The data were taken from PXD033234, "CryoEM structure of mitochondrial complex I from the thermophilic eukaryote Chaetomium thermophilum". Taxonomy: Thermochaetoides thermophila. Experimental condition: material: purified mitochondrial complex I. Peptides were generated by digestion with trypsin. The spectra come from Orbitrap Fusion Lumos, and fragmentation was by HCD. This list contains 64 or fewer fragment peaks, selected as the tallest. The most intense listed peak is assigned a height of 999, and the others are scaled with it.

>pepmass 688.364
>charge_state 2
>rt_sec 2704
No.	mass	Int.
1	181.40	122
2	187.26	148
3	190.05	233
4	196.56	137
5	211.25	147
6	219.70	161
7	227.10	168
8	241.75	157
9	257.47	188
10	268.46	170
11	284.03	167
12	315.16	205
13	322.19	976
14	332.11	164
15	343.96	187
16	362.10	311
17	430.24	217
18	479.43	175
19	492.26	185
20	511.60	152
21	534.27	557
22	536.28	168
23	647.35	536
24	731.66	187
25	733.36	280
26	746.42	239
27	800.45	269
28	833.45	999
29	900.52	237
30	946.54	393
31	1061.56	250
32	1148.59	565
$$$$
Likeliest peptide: GAVSDLSVLPDFR [confident]
Mods: none
Matched intensity: 52%
Bonds covered: 8 of 12
Organism: Chaetomium thermophilum
Observed mass: 1374.713 Da
Fragment matches:
m/z 322.19: y2
m/z 534.27: y4
m/z 647.35: y5
m/z 746.42: y6
m/z 833.45: y7
m/z 946.54: y8
m/z 1061.56: y9
m/z 1148.59: y10
m/z 315.16: b4